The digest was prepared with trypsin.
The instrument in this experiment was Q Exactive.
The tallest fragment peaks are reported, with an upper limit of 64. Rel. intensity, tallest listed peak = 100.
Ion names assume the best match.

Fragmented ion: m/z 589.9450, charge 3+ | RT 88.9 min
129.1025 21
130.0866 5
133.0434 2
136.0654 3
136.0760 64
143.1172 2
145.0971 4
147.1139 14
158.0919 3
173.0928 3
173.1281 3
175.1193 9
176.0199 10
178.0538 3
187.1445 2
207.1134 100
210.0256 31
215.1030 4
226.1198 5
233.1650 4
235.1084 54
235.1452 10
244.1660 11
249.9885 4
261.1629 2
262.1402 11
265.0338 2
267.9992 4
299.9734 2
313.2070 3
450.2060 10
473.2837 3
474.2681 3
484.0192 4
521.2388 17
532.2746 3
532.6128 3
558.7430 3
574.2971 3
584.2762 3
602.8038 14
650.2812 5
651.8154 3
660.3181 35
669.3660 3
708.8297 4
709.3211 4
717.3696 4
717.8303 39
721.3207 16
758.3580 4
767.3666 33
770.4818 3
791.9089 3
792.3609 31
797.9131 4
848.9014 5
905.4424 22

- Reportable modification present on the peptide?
  Yes, it carries deamidation on N5.

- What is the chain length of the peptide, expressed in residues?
  17 residues long.

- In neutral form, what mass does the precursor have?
  1766.813 Da, i.e. (m/z − 1.00728) × 3.

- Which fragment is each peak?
  147.1139 → y1
262.1402 → y2
450.2060 → y4
521.2388 → y5
650.2812 → y6
721.3207 → y7
792.3609 → y8
905.4424 → y9
574.2971 → y11²⁺
602.8038 → y12²⁺
660.3181 → y13²⁺
717.8303 → y14²⁺
767.3666 → y15²⁺
848.9014 → y16²⁺
235.1084 → b2
129.1025 → y1-H2O
130.0866 → y1-NH3
651.8154 → y13-NH3²⁺
708.8297 → y14-H2O²⁺
709.3211 → y14-NH3²⁺
758.3580 → y15-H2O²⁺
207.1134 → a2
584.2762 → p-NH3³⁺
215.1030 → int(VD)
136.0760 → Y immonium

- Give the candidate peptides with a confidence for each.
  #1 AYVDN[Deamidated]GNKLAAEAGMDK (confidence 98%)